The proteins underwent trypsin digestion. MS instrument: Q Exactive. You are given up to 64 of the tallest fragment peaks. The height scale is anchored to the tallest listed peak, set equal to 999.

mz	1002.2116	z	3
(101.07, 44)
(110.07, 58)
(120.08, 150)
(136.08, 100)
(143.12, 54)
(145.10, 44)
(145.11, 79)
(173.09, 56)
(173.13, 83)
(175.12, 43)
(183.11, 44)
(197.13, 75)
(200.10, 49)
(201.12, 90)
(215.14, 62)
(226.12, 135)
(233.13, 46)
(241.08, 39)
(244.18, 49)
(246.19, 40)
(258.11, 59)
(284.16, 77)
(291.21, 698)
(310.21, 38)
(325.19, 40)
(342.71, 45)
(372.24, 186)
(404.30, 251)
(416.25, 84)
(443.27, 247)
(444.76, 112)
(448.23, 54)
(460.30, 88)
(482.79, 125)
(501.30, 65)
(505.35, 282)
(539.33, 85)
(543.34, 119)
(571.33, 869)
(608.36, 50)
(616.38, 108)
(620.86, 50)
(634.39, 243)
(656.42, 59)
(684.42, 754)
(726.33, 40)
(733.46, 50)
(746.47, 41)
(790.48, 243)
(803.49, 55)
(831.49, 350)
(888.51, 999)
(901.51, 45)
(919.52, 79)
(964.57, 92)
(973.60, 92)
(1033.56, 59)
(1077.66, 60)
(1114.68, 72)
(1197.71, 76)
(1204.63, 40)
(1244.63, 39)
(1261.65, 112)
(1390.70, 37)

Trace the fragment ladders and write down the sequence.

In neutral form, the 3+ precursor at m/z 1002.2116 has a mass of 3003.613 Da.

Start at 19.018 (water plus a proton) and follow the y series from the C-terminus:
y1 291.21: +272.19 = K(+144.10)
y2 404.30: +113.09 = L/I
y3 505.35: +101.05 = T
y4 634.39: +129.04 = E
y5 733.46: +99.07 = V
y6 790.48: +57.02 = G
y7 919.52: +129.04 = E
y8 1033.56: +114.04 = N
y10 1204.63: +171.07 = a gap that may be G + N (this step gives no order)
y11 1261.65: +57.02 = G
y12 1390.70: +129.05 = E
From the last y ion up to MH+: 1613.92 = a gap of unknown composition

b ions in order from the N-terminus, measured from a proton (1.007):
b1 244.18: +243.17 = V with the terminal +144.10
b2 372.24: +128.06 = Q
b3 443.27: +71.03 = A
b4 571.33: +128.06 = Q
b5 684.42: +113.09 = L/I
b6 831.49: +147.07 = F
b7 888.51: +57.02 = G
b9 1114.68: +226.17 = a mass that would fit L/I + L/I

The complement of y 1390.70 lies 500.25 from b 1114.68: a gap of unknown composition

Reading, N- to C-terminus: (itraq4)-VQAQLFG[226.17 Da][500.25 Da]EG[171.07 Da]NEGVETLK(itraq4) (unresolved stretches are given as masses). Read L as L or I.

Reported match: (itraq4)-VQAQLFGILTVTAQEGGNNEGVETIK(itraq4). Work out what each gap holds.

226.17: IL, 226.168 by calculation
500.25: TVTAQ, 500.259 by calculation
171.07: GN, 171.064 by calculation
Whole peptide: calculated 3003.612 Da, measured 3003.613.

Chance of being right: 0.99
Explained peaks: 101.07 imm Q, 120.08 imm F, 145.10 internal TA-28, 145.11 whole tag, 173.09 internal TA, 173.13 internal TV-28, 183.11 internal TV-18, 197.13 internal LT-18, 200.10 internal QA, 201.12 internal TV, 215.14 internal LT, 244.18 b1, 258.11 internal QE, 291.21 y1, 372.24 b2, 404.30 y2, 443.27 b3, 505.35 y3, 543.34 a4, 571.33 b4, 616.38 y4-18, 634.39 y4, 656.42 a5, 684.42 b5, 733.46 y5, 790.48 y6, 803.49 a6, 831.49 b6, 888.51 b7, 901.51 y7-18, 919.52 y7, 1033.56 y8, 1114.68 b9, 1197.71 b10-18, 1204.63 y10, 1244.63 y11-17, 1261.65 y11, 1390.70 y12